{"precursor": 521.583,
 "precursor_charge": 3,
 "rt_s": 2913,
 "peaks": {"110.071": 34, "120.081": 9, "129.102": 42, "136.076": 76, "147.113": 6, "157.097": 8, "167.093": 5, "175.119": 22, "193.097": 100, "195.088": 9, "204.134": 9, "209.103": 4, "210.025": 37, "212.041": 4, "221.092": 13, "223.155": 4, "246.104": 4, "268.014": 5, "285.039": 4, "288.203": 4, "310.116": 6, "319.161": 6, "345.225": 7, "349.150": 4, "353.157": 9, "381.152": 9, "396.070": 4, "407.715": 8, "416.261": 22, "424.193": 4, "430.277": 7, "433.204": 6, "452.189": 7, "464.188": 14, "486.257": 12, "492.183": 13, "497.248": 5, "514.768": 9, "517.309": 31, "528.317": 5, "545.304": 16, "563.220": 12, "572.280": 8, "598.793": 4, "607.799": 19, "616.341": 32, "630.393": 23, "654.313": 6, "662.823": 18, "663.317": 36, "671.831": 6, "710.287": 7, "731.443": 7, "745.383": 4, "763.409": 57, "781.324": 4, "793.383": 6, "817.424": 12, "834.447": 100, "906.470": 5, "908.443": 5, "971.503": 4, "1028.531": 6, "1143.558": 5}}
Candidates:
1. GYQADGHAFAEAAVR 99%
Modified residues: none; Calculated monoisotopic mass: 1561.7274 Da; Source protein: UDP-N-acetylmuramoyl-L-alanyl-D-glutamate--2,6-diaminopimelate ligase (murE, A0A857DM54); Organism: Dehalobacter restrictus; Observed mass: 1561.727 Da; Order not shown by the fragments: G1-Y2, A13-V14
Peak annotations:
175.119	y(1)
345.225	y(3)
416.261	y(4)
545.304	y(5)
616.341	y(6)
763.409	y(7)
834.447	y(8)
971.503	y(9)
486.257	y(9)++
1028.531	y(10)
514.768	y(10)++
1143.558	y(11)
572.280	y(11)++
607.799	y(12)++
671.831	y(13)++
221.092	b(2)
349.150	b(3)
817.424	y(8)-NH3
598.793	y(12)-H2O++
662.823	y(13)-H2O++
663.317	y(13)-NH3++
193.097	a(2)
167.093	internal GH-CO
195.088	internal GH
209.103	internal HA
310.116	internal DGH
381.152	internal ADGH
110.071	H immonium
120.081	F immonium
136.076	Y immonium

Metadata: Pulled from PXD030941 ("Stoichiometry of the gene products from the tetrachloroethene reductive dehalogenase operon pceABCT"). Organism(s): Dehalobacter restrictus. Enzyme used for proteolysis: trypsin. Run on Orbitrap Exploris 480, fragmented with HCD.